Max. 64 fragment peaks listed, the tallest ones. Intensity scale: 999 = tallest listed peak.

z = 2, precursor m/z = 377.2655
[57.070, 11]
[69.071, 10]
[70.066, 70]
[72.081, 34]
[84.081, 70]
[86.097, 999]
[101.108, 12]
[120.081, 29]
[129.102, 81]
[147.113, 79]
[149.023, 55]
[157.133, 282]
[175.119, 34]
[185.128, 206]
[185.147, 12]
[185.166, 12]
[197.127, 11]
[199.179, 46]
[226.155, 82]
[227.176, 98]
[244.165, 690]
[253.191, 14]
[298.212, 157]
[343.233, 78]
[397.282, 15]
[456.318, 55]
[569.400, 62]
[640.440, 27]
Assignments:
- y1, 147.113
- y2, 244.165
- y3, 343.233
- y4, 456.318
- y5, 569.400
- y6, 640.440
- b2, 185.128
- b3, 298.212
- y1-H2O, 129.102
- y2-H2O, 226.155
- a2, 157.133
- internal VP, 197.127
- internal IL-CO, 199.179
- internal IL, 227.176
- internal AILV, 397.282
- imm(P), 70.066
- imm(V), 72.081
- imm(K-NH3), 84.081
- imm(L/I), 86.097
- imm(K), 101.108
Rank 1: LAILVPK
Est. probability: 0.99
Modified residues: none | Formula: C37H68N8O8 | Monoisotopic mass: 752.5160 Da | Protein's organism: Dreissena polymorpha | Measured neutral mass: 752.516 Da

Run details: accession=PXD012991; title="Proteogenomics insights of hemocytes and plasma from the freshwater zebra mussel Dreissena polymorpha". Species: Dreissena polymorpha. Proteins were cut into peptides with trypsin. The instrument in this experiment was Q Exactive.